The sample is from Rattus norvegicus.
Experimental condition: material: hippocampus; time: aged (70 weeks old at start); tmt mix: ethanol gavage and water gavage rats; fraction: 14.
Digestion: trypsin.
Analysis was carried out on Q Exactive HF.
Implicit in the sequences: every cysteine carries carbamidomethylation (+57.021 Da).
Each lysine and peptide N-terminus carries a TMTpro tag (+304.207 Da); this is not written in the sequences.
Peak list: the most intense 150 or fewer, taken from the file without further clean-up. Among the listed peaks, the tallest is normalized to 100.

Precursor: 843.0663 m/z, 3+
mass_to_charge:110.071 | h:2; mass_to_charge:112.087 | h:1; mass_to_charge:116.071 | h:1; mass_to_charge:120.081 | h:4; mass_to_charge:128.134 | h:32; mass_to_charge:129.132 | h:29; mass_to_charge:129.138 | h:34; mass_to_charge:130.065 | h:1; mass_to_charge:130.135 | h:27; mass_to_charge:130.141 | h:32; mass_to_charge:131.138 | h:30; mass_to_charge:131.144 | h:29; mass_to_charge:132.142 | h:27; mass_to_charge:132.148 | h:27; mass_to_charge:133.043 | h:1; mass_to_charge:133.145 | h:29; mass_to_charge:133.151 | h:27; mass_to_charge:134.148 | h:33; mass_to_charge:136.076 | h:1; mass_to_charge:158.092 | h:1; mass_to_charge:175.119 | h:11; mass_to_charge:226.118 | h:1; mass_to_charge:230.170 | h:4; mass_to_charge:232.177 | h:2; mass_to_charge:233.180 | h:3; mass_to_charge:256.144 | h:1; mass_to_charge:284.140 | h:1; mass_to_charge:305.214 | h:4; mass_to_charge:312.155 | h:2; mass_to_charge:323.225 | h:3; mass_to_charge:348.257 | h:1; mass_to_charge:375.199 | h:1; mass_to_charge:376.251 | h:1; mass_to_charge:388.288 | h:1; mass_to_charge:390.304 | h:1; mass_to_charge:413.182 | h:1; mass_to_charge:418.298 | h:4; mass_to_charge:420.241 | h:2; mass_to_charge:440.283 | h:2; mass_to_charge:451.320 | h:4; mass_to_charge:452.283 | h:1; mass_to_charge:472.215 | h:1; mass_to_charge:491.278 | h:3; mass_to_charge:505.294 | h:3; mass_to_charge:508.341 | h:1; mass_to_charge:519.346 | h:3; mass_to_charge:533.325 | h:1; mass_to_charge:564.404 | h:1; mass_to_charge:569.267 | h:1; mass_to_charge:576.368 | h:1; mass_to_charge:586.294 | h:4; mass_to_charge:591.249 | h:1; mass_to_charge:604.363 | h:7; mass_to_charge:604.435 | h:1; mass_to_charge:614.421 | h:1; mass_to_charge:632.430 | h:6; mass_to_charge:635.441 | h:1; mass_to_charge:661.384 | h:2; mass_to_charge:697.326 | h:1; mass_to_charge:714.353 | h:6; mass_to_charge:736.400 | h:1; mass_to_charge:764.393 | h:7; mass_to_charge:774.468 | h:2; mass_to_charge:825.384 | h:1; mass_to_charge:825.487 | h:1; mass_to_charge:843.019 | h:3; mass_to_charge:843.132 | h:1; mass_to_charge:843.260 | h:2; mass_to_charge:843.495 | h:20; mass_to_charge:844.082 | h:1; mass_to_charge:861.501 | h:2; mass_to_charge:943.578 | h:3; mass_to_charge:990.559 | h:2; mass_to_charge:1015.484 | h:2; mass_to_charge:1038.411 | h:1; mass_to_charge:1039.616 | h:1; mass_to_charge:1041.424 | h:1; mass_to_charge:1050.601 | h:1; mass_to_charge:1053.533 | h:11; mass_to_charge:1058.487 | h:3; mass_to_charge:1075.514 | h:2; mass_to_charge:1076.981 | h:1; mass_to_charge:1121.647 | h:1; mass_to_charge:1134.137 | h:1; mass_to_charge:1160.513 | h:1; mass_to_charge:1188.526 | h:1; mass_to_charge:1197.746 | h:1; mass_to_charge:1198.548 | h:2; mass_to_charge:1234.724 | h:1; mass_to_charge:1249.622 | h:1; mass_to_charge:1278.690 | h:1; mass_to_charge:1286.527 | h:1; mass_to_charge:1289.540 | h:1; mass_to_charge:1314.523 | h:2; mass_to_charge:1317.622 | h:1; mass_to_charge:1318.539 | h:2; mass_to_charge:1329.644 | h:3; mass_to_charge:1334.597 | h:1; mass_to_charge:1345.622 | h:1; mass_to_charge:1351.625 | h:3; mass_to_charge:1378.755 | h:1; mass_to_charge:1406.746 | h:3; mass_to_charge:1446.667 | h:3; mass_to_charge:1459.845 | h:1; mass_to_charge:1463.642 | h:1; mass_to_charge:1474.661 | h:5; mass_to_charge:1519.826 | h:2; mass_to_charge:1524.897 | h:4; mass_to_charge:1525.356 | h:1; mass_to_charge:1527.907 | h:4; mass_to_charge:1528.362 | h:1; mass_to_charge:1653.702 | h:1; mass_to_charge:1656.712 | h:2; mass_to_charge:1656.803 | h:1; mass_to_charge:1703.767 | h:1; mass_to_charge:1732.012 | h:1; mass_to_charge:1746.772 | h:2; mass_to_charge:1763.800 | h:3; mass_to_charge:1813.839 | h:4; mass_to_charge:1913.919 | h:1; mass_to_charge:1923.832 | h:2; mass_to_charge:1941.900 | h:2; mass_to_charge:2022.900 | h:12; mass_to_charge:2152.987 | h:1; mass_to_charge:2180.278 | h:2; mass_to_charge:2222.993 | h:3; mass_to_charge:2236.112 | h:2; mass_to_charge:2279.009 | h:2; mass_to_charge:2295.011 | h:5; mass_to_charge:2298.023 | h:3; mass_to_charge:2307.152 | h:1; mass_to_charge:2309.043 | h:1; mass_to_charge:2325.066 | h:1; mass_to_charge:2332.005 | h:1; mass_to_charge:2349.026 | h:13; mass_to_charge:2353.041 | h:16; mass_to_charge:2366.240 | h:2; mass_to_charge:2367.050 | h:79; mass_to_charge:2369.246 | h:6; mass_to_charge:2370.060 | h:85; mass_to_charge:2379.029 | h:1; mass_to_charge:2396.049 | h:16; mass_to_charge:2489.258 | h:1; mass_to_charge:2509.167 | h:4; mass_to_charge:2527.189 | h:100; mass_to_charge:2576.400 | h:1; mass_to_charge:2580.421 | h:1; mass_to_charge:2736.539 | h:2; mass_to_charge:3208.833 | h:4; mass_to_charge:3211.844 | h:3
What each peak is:
- imm R-NH3, 112.087
- imm F, 120.081
- tag reporter, 128.134
- tag reporter, 129.132
- tag reporter, 129.138
- tag reporter, 130.135
- tag reporter, 130.141
- tag reporter, 131.138
- tag reporter, 131.144
- tag reporter, 132.142
- tag reporter, 132.148
- imm C(cam), 133.043
- tag reporter, 133.145
- tag reporter, 133.151
- tag reporter, 134.148
- y1-NH3, 158.092
- y1, 175.119
- whole tag, 305.214
- a1, 348.257
- y3, 375.199
- b1, 376.251
- y4-NH3, 472.215
- b2, 505.294
- y5-NH3, 569.267
- a3, 576.368
- y5, 586.294
- b3, 604.363
- y6-NH3, 697.326
- y6, 714.353
- a4, 736.400
- b4, 764.393
- y7-H2O, 825.384
- y9, 1053.533
- b7, 1198.548
- a8, 1317.622
- y11, 1329.644
- b8, 1345.622
- a9, 1446.667
- y12-NH3, 1463.642
- b9, 1474.661
- y14-NH3, 1746.772
- y14, 1763.800
- b12, 1813.839
- y15, 1923.832
- b13, 1941.900
- y16, 2022.900
- b15, 2152.987
- prec, 2527.189
Best match: AEVCPWEFEPLEQPNAER and a sodium ion in place of a proton (+21.982 Da), position not fixed by the fragments (confidence 90%)
Source protein: Metabotropic glycine receptor (Gpr158, D4A6L0)
Protein positions: 1165-1182
Precursor neutral mass: 2526.177 Da